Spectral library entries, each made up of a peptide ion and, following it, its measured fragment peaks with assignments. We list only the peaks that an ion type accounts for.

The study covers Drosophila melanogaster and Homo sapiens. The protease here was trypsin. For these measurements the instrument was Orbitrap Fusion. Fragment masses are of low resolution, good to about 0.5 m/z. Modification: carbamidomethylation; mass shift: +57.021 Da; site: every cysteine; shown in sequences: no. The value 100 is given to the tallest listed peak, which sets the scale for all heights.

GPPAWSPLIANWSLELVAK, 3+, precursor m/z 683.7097
peak(127.07, 67.7) "a2";
peak(130.04, 42.6) "y1-NH3";
peak(147.04, 14.7) "y1";
peak(155.06, 48.4) "b2";
peak(158.99, 97.1) "imm W";
peak(218.14, 35.8) "y2";
peak(295.09, 14.4) "a4";
peak(317.23, 25.2) "y3";
peak(323.14, 24.0) "b4";
peak(430.23, 23.3) "y4";
peak(509.22, 42.9) "b5";
peak(559.25, 29.6) "y5";
peak(578.24, 13.7) "b6-H2O";
peak(596.19, 30.3) "b6";
peak(672.31, 51.8) "y6";
peak(727.48, 13.7) "y13 2+";
peak(759.34, 100.0) "y7";
peak(760.31, 26.9) "y7 isotope";
peak(806.27, 65.9) "b8";
peak(807.26, 20.6) "b8 isotope";
peak(919.43, 25.2) "b9";
peak(920.48, 15.5) "b9 isotope";
peak(945.39, 47.5) "y8";
peak(946.40, 15.6) "y8 isotope";
peak(990.45, 13.5) "b10";
peak(1059.48, 33.5) "y9";
peak(1060.39, 13.2) "y9 isotope";
peak(1104.46, 18.3) "b11";
peak(1130.47, 24.6) "y10";
peak(1131.48, 12.7) "y10 isotope"
Confidence in the match: firm, 99%

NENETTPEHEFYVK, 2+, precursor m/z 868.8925
peak(129.12, 24.6) "y1-H2O";
peak(130.12, 27.0) "y1-NH3";
peak(136.08, 14.2) "imm Y";
peak(147.09, 44.7) "y1";
peak(216.08, 40.3) "a2";
peak(226.05, 35.0) "b2-H2O";
peak(244.09, 89.0) "b2";
peak(246.17, 30.5) "y2";
peak(341.12, 17.3) "b3-NH3";
peak(358.15, 27.9) "b3";
peak(409.21, 16.8) "y3";
peak(487.13, 35.3) "b4";
peak(556.21, 20.5) "y4";
peak(672.22, 14.1) "b6-NH3";
peak(685.28, 15.3) "y5";
peak(747.46, 27.3) "y12 2+";
peak(822.30, 19.8) "y6";
peak(860.06, 17.7) "prec-H2O 2+";
peak(860.86, 35.5) "prec-NH3 2+";
peak(1048.40, 100.0) "y8";
peak(1149.45, 27.7) "y9";
peak(1250.45, 15.9) "y10"
Confidence in the match: firm, 99%